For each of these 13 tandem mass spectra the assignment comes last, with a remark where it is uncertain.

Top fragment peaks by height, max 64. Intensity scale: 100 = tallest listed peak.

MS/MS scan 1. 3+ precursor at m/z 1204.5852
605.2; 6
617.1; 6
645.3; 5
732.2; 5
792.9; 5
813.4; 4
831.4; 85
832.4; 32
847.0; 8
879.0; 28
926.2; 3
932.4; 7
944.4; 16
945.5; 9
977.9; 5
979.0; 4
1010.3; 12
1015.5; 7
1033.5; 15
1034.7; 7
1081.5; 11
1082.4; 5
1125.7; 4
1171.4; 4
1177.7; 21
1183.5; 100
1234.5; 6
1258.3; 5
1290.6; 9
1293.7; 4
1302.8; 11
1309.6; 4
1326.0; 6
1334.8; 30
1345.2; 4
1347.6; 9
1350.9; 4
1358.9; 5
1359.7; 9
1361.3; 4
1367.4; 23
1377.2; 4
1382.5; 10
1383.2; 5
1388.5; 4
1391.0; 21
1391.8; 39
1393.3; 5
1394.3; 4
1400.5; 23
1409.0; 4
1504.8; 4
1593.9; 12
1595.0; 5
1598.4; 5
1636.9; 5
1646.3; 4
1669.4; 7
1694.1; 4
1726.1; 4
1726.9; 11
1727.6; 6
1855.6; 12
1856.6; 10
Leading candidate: [TMTpro]-LNLSVTTPYNADFDGDEM[Oxidation]NLHLPQ[Deamidated]SLETR - 0.85
Matched intensity: 42%; Source protein: DNA-directed RNA polymerase II subunit RPB1 (Polr2a, P08775)
Annotation:
  831.4 y7 or b5
  1334.8 b21^2
  879.0 y15^2
  1391.0 y24^2 or b22^2
  944.4 y8
  1033.5 b7
  1855.6 b14
  1010.3 y17^2
  1593.9 b12
  1081.5 y9
  1856.6 b14 isotope
  945.5 y8 isotope
  1290.6 y11-H2O or y22^2
  1015.5 b7-H2O
  932.4 b6
  605.2 y5
  645.3 b3
  1082.4 y9 isotope
  732.2 b4
  1595.0 b12 isotope
  792.9 y13^2
  1293.7 b9

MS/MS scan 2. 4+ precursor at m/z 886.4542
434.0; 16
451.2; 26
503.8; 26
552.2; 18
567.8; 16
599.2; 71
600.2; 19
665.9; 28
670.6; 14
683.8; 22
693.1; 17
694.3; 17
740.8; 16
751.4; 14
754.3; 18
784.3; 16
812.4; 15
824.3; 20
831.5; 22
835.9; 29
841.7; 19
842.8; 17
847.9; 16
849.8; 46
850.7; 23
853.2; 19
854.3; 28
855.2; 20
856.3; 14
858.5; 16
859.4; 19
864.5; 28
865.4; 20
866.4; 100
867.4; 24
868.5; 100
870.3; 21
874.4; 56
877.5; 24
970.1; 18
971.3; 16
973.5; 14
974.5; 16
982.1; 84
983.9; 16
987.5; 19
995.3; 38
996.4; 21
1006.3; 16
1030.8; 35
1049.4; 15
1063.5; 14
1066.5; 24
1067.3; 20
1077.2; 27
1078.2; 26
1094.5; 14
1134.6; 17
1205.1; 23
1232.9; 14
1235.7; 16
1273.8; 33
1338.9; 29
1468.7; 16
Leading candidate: [TMTpro]-TQGSVSAAAGPVGGGGGAM[Oxidation]GGLASGGDVEPGLPVEVR at M+1 - 0.90
Matched intensity: 32%; Source protein: FMR1 autosomal homolog 2 (Fxr2, A0A991EKZ2)
Annotation:
  866.4 y8
  599.2 y5
  995.3 y9
  1030.8 b22^2
  1273.8 b28^2
  864.5 b6
  867.4 y8 isotope
  1066.5 b23^2
  996.4 y9 isotope
  865.4 b6 isotope
  600.2 y5 isotope
  694.3 y6-H2O or b13^2
  1134.6 b10
  1006.3 b8
  974.5 b21^2
  751.4 y7-H2O or b15^2
  1094.5 y10
  1232.9 y28^2

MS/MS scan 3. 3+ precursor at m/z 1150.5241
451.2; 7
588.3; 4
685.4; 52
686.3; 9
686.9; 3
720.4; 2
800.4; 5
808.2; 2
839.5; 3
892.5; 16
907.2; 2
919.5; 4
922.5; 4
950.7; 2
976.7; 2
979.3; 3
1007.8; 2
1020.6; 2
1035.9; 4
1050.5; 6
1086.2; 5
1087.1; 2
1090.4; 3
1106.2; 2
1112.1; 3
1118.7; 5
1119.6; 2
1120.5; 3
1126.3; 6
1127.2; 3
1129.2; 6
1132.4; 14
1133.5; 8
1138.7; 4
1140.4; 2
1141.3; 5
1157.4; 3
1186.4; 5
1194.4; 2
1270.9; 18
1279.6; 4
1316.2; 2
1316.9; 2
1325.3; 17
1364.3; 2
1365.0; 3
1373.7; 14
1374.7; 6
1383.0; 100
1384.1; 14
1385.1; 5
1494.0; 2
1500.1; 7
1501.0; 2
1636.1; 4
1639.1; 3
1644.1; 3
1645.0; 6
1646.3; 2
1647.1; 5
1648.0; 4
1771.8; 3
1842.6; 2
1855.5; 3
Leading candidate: [TMTpro]-TENAGDQHGGGGGGGSGAAGGGGGEN[Deamidated]YDDPHK[TMTpro] - 0.55 or [TMTpro]-TENAGDQHGGGGGGGSGAAGGGGGENYDDPHK[TMTpro] at M+1 - 0.20
A deamidated peptide is hard to tell from a heavier isotope of the unmodified one.
Annotation under the best match:
  1383.0 b29^2
  685.4 y3
  1270.9 y26-H2O^2 or y26-NH3^2
  1325.3 b28^2
  892.5 b6
  686.3 y3 isotope
  451.2 y1
  1500.1 b31^2
  1129.2 b25^2
  800.4 y4
  1118.7 y23^2
  1186.4 b26^2
  1279.6 y26^2
  588.3 y2
  1035.9 b23^2
  1771.8 b18
  1020.6 b7
  720.4 b4

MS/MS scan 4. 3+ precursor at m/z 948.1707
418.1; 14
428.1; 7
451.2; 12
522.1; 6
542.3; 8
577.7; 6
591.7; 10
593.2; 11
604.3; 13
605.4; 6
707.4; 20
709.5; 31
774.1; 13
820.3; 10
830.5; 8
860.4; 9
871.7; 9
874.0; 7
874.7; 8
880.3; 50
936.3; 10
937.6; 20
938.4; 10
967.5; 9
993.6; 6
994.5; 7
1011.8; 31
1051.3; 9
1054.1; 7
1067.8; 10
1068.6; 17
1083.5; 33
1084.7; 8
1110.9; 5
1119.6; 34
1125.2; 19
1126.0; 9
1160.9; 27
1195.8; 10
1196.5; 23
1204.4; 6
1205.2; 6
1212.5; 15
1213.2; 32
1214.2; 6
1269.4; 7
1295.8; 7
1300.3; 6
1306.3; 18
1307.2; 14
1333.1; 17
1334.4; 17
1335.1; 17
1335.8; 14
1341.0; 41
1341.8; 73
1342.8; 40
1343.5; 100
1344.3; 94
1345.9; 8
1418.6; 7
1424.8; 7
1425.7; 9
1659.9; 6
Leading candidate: [TMTpro]-LGEHNINVLEGNEQFVNSAK[TMTpro] with a sodium ion in place of a proton (+21.982 Da) (unlocalised) - 0.90
Annotation:
  1341.0 y9
  1213.2 y19^2
  1160.9 b18^2
  1196.5 b19^2
  937.6 b14^2
  418.1 b1
  604.3 b3
  451.2 y1
  591.7 b8^2
  938.4 y14^2
  1051.3 y16^2 or b16-H2O^2
  428.1 b5^2
  994.5 y15^2
  522.1 y2
  605.4 b3 isotope

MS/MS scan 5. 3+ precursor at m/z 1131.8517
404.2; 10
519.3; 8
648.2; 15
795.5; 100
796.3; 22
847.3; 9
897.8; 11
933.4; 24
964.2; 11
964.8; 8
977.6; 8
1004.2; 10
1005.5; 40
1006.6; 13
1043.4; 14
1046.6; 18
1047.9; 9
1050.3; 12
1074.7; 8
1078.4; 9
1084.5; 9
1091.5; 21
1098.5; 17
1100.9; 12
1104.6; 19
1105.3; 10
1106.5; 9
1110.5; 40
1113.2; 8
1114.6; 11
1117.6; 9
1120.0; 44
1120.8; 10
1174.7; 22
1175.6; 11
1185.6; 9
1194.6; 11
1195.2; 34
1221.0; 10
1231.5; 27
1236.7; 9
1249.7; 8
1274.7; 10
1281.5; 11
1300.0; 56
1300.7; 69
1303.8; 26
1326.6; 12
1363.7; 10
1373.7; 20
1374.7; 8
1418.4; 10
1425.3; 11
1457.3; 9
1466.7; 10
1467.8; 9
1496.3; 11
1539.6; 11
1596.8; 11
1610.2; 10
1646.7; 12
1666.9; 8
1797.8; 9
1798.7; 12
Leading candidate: [+304.2071]-VDEFPLC[+47.9847]GHM[+15.9949]VSDEYEQLSSEALEAAR - 0.40
Annotation:
  795.5 b4
  1300.0 y23^2
  1120.0 y20^2
  1005.5 b6
  1110.5 b16^2
  1195.2 y21^2
  1231.5 b18^2
  1303.8 y12
  933.4 y9
  796.3 b4 isotope
  1174.7 y11 or b17^2
  1373.7 y24^2 or b21-H2O^2
  1046.6 y10
  648.2 b3
  1006.6 b6 isotope
  1798.7 b13
  1539.6 b24^2
  1596.8 b11
  1418.4 b22^2
  1274.7 b19^2
  1466.7 y13
  1610.2 b26^2
  404.2 b1
  1467.8 y13 isotope
  1185.6 a8
  1797.8 y16
  519.3 b2
  977.6 a6
  964.8 b14^2

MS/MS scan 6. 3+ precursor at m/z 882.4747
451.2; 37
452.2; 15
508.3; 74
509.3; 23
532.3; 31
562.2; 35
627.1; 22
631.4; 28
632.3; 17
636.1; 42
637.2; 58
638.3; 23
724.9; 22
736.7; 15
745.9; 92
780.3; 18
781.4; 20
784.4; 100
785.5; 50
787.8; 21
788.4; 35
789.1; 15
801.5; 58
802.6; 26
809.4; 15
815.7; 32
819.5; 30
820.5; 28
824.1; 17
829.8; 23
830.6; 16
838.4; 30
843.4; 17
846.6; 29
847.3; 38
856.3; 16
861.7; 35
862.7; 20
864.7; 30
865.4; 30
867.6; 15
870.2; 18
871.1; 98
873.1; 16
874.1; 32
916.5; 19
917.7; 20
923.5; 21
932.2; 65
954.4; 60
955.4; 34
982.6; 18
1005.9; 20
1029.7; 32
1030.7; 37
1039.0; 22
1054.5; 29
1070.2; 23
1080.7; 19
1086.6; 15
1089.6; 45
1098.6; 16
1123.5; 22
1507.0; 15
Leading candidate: [+304.2071]-GAVVGIDLGTTNSCVAVM[+15.9949]EGK[+304.2071] - 0.90
Source protein: Stress-70 protein, mitochondrial (Hspa9, P38647)
Annotation:
  784.4 y4
  745.9 b13^2
  508.3 y2
  954.4 y6
  637.2 y3
  801.5 b6
  785.5 y4 isotope
  451.2 y1
  955.4 y6 isotope
  1029.7 b8
  532.3 b3
  865.4 y14^2
  846.6 b15^2
  631.4 b4
  802.6 b6 isotope
  638.3 y3 isotope
  509.3 y2 isotope
  916.5 b7
  780.3 y12^2
  873.1 b16-H2O^2
  452.2 y1 isotope
  1086.6 b9

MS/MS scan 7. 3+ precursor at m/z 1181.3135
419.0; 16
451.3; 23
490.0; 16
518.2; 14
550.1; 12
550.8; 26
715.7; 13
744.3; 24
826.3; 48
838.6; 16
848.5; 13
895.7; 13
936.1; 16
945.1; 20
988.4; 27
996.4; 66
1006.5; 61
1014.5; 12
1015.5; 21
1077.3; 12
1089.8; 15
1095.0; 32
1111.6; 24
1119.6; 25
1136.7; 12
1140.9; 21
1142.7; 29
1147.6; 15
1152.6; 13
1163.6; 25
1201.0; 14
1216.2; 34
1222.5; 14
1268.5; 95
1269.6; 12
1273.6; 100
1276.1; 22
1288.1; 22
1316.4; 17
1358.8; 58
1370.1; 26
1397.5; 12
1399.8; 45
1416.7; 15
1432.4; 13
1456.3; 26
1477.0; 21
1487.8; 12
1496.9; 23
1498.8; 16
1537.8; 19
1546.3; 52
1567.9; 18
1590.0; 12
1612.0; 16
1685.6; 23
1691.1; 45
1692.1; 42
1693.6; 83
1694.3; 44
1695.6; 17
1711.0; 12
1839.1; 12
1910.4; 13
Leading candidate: [TMTpro]-NVLIFDLGGGTFDVSILTIEDGIFEVK[TMTpro], carrying a sodium ion in place of a proton (+21.982 Da) at an undetermined site - 0.90
Annotation:
  1273.6 b21^2
  1268.5 y21^2
  996.4 y6
  1006.5 b6
  1358.8 b23^2
  1546.3 b26^2
  826.3 y4
  1399.8 y23^2
  1216.2 b20^2
  988.4 b6-H2O
  1456.3 y24^2
  1119.6 b7
  1111.6 y7
  744.3 b4
  1496.9 b25^2
  451.3 y1
  1140.9 b19^2
  945.1 y14^2
  419.0 b1
  936.1 y14-H2O^2
  518.2 b2
  1432.4 b24^2
  895.7 y13^2
  1487.8 b25-H2O^2
  550.1 y2

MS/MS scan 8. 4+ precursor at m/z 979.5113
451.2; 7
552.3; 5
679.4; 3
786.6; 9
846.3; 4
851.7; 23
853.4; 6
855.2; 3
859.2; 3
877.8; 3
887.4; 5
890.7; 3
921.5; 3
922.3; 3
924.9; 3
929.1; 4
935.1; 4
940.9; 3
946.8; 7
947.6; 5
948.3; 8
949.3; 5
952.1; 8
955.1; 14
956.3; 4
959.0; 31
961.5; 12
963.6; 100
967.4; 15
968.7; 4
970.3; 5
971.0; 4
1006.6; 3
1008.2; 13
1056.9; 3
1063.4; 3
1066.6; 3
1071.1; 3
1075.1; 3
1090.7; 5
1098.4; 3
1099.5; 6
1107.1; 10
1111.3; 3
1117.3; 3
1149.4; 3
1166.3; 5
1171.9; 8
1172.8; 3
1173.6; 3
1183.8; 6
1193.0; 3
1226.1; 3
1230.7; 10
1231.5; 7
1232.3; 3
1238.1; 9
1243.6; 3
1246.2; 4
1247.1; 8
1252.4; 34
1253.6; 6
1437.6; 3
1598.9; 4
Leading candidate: no peptide assigned

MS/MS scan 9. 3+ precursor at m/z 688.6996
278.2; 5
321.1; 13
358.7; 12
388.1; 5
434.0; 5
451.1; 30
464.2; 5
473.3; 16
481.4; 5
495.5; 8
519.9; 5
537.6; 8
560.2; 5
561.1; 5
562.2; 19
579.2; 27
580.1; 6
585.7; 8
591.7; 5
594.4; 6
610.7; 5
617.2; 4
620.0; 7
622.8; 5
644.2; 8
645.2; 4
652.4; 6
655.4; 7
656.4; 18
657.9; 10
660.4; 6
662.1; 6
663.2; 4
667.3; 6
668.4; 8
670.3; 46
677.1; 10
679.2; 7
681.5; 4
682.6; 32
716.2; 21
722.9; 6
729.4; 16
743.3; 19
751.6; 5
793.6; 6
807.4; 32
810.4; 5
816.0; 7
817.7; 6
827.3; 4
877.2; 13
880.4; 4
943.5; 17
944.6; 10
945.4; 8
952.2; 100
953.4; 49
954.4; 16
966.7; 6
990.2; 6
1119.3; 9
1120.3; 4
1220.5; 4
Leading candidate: [TMTpro]-EGEEQLQ[Deamidated]TQHQK[TMTpro] - 0.98
Matched intensity: 39%; Source protein: DNA-directed RNA polymerase II subunit RPB2 (Polr2b, Q8CFI7)
Annotation:
  807.4 b11^2
  682.6 precursor-H2O^3
  451.1 y1
  579.2 y2
  716.2 y3
  743.3 b10^2
  562.2 y2-NH3
  473.3 y5^2
  877.2 b5
  358.7 y3^2 or y6^3
  1119.3 b7
  495.5 b6^2
  537.6 y6^2
  945.4 y5
  816.0 y11^2
  580.1 y2 isotope
  722.9 y9^2
  610.7 b8^2
  434.0 b1
  560.2 b7^2
  1220.5 b8
  827.3 y4-NH3
  1120.3 b7 isotope

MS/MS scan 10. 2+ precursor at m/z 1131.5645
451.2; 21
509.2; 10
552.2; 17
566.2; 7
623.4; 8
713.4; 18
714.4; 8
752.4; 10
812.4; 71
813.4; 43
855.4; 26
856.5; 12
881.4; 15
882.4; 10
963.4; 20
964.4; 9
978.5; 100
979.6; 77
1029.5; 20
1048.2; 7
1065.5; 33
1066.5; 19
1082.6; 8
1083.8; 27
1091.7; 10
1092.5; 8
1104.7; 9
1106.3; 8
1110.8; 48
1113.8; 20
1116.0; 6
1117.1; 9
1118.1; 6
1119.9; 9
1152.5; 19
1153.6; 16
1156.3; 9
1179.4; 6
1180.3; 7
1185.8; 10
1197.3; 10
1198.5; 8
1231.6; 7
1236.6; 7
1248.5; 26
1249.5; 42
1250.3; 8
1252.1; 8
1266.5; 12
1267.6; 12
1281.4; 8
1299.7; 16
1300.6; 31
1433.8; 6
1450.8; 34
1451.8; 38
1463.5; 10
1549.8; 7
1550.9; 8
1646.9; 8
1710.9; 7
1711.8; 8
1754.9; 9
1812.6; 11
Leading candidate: [+304.2071]-GFGFVC[+47.9847]FSSPEEATK[+304.2071] - 0.40
Annotation:
  978.5 y6
  979.6 y6 isotope
  812.4 b5
  813.4 b5 isotope
  1451.8 y10 isotope
  1450.8 y10
  1065.5 y7
  451.2 y1
  963.4 b6
  1152.5 y8
  1066.5 y7 isotope
  713.4 b4
  552.2 y2
  1153.6 y8 isotope
  1299.7 y9
  881.4 y5
  1266.5 b9-H2O
  509.2 b2
  882.4 y5 isotope
  752.4 y4
  964.4 b6 isotope
  714.4 b4 isotope
  623.4 y3
  1550.9 y11 isotope
  1711.8 b13 isotope
  566.2 b3
  1710.9 b13
  1549.8 y11
  1179.4 b8-H2O

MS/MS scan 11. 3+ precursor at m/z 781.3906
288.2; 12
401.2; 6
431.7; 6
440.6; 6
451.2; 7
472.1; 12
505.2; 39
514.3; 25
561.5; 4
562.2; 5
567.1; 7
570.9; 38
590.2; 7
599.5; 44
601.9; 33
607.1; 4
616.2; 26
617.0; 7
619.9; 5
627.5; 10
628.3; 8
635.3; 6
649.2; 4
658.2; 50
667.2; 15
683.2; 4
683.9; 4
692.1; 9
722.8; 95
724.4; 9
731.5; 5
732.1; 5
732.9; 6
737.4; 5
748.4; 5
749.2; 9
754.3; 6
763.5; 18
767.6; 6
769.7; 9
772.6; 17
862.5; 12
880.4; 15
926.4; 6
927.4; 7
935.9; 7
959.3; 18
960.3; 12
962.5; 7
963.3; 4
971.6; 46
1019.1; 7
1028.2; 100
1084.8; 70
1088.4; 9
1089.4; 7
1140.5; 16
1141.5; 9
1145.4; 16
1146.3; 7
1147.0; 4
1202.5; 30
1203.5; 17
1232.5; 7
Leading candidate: [TMTpro]-STNGDTFLGGED[Dehydrated]FDQALLR - 0.60 or [TMTpro]-STNGDTFLGGE[Dehydrated]DFDQALLR - 0.20 or [TMTpro]-STNGDTFLGGEDFD[Dehydrated]QALLR - 0.05
Localization is not certain.
Source protein: Stress-70 protein, mitochondrial (Hspa9, P38647)
Annotation under the best match:
  1028.2 b17^2
  722.8 y13-H2O^2
  1084.8 b18^2
  658.2 y12^2
  971.6 b16^2
  599.5 b9^2
  570.9 b8^2
  601.9 y11^2
  1202.5 y11
  514.3 b7^2
  959.3 y8
  1203.5 y11 isotope
  1140.5 b8
  1145.4 y10
  880.4 b6
  960.3 y8 isotope
  862.5 y7
  288.2 y2
  472.1 y4
  627.5 b10^2
  692.1 b11^2
  1088.4 y9
  1141.5 b8 isotope
  935.9 b15^2
  962.5 b16-H2O^2
  1146.3 y10 isotope
  1089.4 y9 isotope
  401.2 y3
  683.2 b11-H2O^2
  607.1 b3

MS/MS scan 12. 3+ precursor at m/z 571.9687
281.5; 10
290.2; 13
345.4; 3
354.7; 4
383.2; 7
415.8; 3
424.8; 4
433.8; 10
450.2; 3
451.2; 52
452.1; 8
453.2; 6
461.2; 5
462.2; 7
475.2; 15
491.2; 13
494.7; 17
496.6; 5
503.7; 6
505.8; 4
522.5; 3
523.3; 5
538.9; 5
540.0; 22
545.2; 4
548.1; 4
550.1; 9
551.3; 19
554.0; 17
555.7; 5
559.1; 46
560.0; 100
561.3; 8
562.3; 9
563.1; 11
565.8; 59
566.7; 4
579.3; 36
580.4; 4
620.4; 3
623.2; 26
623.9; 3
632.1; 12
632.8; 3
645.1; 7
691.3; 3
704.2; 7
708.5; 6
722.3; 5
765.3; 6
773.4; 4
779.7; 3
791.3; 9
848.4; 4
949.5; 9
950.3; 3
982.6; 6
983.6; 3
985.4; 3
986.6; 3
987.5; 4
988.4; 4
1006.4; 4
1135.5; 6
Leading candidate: [TMTpro]-EGSGSS[Dehydrated]GTGEQK[TMTpro] - 0.60 or [TMTpro]-EGSGS[Dehydrated]SGTGEQK[TMTpro] - 0.15 or [TMTpro]-EGS[Dehydrated]GSSGTGEQK[TMTpro] - 0.05 or [TMTpro]-EGSGSSGT[Dehydrated]GEQK[TMTpro] - 0.05
Localization is not certain.
Source protein: Stress-70 protein, mitochondrial (Hspa9, P38647)
Annotation under the best match:
  565.8 precursor-H2O^3
  451.2 y1
  559.1 b10-H2O^2
  579.3 y2
  623.2 b11-H2O^2
  540.0 y8^2
  494.7 b9-H2O^2
  475.2 b8^2
  491.2 b2
  290.2 y2^2
  433.8 y5^2
  562.3 y2-NH3
  949.5 b8
  791.3 b6
  561.3 y2-H2O
  452.1 y1 isotope
  383.2 y4^2
  462.2 y6^2
  503.7 b9^2
  708.5 y3
  1135.5 b10
  765.3 y4
  496.6 y7^2
  722.3 b5
  988.4 b9-H2O
  1006.4 b9
  354.7 y3^2
  580.4 y2 isotope
  950.3 b8 isotope

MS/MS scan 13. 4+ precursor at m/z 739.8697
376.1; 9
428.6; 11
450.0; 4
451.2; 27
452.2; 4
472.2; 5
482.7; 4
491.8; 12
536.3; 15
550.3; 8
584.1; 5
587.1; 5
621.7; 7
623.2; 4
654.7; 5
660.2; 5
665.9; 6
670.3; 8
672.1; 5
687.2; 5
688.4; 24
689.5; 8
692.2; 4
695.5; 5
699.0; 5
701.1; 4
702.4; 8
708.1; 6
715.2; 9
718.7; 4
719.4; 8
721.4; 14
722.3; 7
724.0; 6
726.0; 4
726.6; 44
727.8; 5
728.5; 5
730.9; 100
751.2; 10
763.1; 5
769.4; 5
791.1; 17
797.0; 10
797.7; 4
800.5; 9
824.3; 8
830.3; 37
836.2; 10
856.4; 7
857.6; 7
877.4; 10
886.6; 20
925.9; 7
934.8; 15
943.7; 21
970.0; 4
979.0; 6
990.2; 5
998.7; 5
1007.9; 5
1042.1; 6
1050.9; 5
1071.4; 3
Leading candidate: [TMTpro]-APNTPASGANGDGSM[Oxidation]SQTQSGS[Dehydrated]TVK[TMTpro] - 0.25 or [TMTpro]-APNTPASGANGDGSM[Oxidation]SQTQSGST[Dehydrated]VK[TMTpro] - 0.20 or [TMTpro]-APNTPASGANGDGSM[Oxidation]SQTQS[Dehydrated]GSTVK[TMTpro] - 0.15 or [TMTpro]-APNTPASGANGDGSM[Oxidation]S[Dehydrated]QTQSGSTVK[TMTpro] - 0.15
Localization is not certain.
Annotation under the best match:
  451.2 y1
  688.4 b4
  886.6 y15^2
  536.3 b9^2
  428.6 b6^2
  751.2 b14^2
  877.4 y15-H2O^2
  376.1 b1
  800.5 y13^2
  702.4 y4-H2O
  550.3 y2
  689.5 b4 isotope
  856.4 b6
  979.0 y17^2
  587.1 b3
  1050.9 y19^2
  452.2 y1 isotope
  1071.4 b9

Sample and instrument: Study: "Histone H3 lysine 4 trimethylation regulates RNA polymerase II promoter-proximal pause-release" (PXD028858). The sample is from Mus musculus. The sample: strain: E14 embryonic stem cells, DPY30-mAID; material: cells; extract: immunoprecipitate; mixed conditions: vehicle (DMSO) 0 h and auxin 8 h; anti-RNA polymerase II and IgG control pull-downs. Digestion was done with trypsin. Fragment spectra were generated by CID and measured on Orbitrap Fusion Lumos. Fragments were measured at unit resolution, so match them within 0.5 m/z.